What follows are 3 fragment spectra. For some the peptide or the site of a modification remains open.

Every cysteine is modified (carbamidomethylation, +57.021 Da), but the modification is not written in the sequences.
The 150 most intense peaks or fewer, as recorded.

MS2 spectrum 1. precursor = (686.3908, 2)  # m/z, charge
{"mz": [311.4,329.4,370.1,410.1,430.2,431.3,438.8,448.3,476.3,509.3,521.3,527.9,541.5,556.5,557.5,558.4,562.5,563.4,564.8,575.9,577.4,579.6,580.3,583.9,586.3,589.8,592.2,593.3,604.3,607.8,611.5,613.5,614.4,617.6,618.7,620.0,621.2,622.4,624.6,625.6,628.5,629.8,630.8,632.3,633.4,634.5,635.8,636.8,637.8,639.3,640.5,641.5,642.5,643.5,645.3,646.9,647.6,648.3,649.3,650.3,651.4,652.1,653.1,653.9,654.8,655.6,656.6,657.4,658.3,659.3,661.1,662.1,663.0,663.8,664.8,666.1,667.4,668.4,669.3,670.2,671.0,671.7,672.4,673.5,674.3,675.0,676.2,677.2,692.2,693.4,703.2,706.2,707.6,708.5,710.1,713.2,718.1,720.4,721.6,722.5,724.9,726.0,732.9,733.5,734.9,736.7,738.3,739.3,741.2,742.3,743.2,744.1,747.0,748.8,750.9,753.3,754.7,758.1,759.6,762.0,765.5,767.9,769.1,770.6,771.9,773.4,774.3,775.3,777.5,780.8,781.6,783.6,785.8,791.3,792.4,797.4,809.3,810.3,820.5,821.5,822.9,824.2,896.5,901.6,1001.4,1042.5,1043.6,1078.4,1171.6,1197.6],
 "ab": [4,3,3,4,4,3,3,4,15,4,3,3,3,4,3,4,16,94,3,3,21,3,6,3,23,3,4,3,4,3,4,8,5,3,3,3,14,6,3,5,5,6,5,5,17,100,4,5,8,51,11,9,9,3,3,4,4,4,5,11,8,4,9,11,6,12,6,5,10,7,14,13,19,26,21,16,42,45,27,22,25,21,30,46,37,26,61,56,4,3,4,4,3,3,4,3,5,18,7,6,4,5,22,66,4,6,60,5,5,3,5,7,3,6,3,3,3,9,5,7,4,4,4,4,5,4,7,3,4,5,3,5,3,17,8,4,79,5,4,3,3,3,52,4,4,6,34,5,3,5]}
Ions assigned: 563.4: y5, 634.5: y6 +A, 733.5: y7 +V, 896.5: y8 +Y, 1043.6: y9 +F, 1171.6: y10 +Q, 586.3: y10++, 476.3: b4, 639.3: b5 +Y, 738.3: b6 +V, 809.3: b7 +A, 621.2: b5-H2O, 720.4: b6-H2O, 721.6: b6-H2O isotope, 739.3: b6 isotope, 810.3: b7 isotope
First choice: VTQFYVAPTALR(+6.02), probability 0.99
Modified residues: a heavy SILAC label on R12; Precursor mass error: +1.2 ppm; Share of listed intensity explained: 35%

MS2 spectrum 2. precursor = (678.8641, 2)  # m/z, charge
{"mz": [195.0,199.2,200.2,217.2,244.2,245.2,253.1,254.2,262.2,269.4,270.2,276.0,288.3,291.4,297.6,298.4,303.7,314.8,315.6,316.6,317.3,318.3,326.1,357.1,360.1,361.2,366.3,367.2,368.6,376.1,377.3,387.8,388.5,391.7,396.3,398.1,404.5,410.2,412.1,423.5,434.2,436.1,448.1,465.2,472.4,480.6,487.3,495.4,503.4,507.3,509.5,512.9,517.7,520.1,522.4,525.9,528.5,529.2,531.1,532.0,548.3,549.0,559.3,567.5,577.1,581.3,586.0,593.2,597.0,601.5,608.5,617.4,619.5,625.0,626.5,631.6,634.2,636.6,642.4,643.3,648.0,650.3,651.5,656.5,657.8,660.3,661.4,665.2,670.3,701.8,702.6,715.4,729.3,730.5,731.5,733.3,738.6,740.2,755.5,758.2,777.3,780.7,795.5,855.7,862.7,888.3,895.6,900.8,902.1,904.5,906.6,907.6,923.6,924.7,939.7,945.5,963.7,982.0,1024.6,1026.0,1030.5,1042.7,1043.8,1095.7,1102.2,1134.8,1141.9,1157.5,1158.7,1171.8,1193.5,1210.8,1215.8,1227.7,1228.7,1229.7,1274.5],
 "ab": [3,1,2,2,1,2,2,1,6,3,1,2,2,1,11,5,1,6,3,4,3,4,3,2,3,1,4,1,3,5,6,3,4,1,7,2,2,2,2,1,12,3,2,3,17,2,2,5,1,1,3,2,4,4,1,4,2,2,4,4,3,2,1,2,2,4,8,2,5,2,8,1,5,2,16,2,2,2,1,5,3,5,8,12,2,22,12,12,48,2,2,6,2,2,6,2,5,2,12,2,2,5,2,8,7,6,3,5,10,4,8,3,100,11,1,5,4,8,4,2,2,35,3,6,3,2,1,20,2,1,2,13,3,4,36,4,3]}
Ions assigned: no assignments
First choice: none found

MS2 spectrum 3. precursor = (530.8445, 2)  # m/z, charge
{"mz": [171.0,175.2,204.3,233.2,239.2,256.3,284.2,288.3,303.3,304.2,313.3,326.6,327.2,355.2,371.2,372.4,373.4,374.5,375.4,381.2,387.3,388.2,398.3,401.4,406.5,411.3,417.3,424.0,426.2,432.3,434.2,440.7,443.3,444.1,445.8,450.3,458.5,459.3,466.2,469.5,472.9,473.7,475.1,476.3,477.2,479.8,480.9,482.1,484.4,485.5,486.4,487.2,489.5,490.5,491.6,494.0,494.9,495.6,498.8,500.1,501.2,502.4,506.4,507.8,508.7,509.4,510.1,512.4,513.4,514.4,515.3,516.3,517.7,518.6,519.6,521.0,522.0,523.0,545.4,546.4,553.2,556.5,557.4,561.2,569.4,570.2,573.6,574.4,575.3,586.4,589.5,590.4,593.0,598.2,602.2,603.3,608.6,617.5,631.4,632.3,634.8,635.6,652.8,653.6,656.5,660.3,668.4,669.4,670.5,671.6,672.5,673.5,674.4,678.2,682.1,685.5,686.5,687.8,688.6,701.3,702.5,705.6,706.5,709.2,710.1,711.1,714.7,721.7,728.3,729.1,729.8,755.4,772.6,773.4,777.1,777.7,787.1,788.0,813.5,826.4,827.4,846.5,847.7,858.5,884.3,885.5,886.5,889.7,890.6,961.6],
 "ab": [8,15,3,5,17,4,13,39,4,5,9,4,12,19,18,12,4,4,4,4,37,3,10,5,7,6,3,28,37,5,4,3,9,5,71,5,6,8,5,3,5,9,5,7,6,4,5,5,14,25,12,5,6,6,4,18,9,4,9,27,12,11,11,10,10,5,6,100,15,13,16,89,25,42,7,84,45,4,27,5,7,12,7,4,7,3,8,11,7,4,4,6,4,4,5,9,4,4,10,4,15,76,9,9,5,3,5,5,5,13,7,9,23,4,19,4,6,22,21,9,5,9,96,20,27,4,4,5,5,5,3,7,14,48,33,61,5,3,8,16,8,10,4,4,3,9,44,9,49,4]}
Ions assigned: 635.6: y5, 706.5: y6 +A, 777.7: y7 +A, 890.6: y8 +I, 445.8: y8++, 961.6: y9 +A, 284.2: b3 +VAI, 355.2: b4 +A, 426.2: b5 +A, 668.4: b7 +LE, 617.5: y5-H2O, 327.2: a4
First choice: VAIAALEVIR(+6.02), probability 0.95
Modified residues: a heavy SILAC label on R10; Precursor mass error: -0.3 ppm; Share of listed intensity explained: 21%

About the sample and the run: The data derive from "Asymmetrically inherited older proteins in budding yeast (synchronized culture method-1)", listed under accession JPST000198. Sample: Saccharomyces cerevisiae. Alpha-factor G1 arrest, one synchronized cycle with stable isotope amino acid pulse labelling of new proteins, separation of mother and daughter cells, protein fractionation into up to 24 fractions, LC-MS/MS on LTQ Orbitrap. Digestion was done with trypsin. Instrument for these spectra: LTQ Orbitrap. Fragment masses are of low resolution, good to about 0.5 m/z.